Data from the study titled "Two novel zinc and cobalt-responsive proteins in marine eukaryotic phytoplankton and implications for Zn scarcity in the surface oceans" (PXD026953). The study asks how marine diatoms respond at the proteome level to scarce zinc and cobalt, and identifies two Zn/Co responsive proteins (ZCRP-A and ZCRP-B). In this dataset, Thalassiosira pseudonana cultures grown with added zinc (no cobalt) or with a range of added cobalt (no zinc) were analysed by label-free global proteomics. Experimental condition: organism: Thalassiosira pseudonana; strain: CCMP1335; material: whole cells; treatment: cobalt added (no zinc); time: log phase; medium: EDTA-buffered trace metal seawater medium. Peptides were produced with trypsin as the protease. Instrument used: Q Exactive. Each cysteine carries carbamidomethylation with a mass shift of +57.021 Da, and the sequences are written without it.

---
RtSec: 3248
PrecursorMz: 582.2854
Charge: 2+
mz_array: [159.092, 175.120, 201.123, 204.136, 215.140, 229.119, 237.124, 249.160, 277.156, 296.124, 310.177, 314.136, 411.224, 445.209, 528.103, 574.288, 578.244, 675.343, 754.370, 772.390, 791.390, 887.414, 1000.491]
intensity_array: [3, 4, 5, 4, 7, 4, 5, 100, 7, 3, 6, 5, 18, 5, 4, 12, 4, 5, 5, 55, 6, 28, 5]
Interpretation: YIDPTYTYK
Match confidence: confident, 99%
Mods: none | Chemical formula: C56H78N10O17 | Calculated mass: 1162.5546 Da | Precursor error: +1.4 ppm | Bond coverage: 7 of 8 | Neutral mass: 1162.556 Da | Residues the ladder does not order: Y8-K9
Peak annotations: int. ID-CO 201.123; int. ID 229.119; a2 249.160; b2 277.156; int. DPT-H2O 296.124; y2 310.177; int. DPT 314.136; y3 411.224; y4 574.288; y5 675.343; y6-H2O 754.370; y6 772.390; y7 887.414; y8 1000.491